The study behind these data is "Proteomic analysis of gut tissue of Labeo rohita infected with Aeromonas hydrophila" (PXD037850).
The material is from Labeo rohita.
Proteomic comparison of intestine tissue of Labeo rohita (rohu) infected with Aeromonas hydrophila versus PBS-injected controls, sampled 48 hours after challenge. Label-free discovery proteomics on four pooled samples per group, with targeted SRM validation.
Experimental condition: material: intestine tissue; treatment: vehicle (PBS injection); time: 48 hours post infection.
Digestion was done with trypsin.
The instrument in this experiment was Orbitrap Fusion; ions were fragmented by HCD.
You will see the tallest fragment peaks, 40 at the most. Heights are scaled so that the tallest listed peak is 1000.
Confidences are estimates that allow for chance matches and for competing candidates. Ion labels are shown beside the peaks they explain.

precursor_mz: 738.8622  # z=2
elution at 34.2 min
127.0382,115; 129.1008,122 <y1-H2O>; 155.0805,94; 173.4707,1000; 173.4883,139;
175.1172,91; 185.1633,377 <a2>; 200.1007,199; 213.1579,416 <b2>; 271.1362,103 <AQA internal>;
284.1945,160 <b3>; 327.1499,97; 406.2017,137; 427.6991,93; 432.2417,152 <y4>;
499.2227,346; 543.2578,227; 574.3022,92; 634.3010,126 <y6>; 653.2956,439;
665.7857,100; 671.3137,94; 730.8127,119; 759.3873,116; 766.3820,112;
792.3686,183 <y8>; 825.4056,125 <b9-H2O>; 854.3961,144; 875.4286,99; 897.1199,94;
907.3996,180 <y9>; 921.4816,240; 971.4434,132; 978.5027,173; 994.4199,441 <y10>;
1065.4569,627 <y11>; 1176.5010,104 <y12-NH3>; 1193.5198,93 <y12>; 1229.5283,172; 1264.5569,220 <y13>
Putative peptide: VLAQASDSASDGVEK
Estimated confidence: 0.99
Other candidates: none
Modifications: none | Share of listed intensity explained: 42% | Backbone bonds with an ion: 8 of 14 | Protein match: Complement C4-like protein (ROHU_026056, A0A498MG16) | Protein positions: 832-846 | Taxon: Labeo rohita | Observed mass: 1475.710 Da